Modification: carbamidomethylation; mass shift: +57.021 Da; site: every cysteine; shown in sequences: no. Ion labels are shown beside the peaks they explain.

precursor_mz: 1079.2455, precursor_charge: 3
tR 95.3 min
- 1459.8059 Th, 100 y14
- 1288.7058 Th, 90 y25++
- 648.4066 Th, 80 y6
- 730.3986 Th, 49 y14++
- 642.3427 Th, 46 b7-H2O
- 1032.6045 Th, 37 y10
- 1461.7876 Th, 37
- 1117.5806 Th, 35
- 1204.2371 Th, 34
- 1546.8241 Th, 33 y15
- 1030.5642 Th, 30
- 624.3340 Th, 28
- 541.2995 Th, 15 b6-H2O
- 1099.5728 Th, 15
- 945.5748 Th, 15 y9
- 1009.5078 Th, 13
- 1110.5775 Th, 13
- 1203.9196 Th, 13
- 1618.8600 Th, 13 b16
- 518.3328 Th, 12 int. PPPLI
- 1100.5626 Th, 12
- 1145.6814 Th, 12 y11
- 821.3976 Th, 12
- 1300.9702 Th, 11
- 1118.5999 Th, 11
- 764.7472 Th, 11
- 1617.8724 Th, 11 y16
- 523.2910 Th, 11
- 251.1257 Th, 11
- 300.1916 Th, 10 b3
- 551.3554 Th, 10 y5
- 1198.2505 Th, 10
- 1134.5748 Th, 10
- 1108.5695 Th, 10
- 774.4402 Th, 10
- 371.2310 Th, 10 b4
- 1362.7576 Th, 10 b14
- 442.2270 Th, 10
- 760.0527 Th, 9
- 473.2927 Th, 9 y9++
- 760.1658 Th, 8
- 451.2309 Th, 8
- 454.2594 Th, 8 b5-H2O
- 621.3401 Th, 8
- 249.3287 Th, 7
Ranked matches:
1) TVVATSTPPPLINAQQASPGCISPSLPPPPLK - good, 90%
Mods: only the fixed ones | Chemical formula: C145H239N37O44S | Monoisotopic mass: 3234.7322 Da | Error: -5.4 ppm | Explained intensity: 60% | Protein: Ras-responsive element-binding protein 1 (RREB1, Q92766) | Protein positions: 517-548 | Precursor neutral mass: 3234.715 Da

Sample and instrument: Sample origin: Homo sapiens. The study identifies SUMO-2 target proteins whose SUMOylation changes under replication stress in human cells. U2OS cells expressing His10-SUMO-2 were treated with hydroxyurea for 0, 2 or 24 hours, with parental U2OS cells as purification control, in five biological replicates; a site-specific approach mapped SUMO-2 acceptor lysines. The proteins had been digested by trypsin. Fragmentation mode: HCD.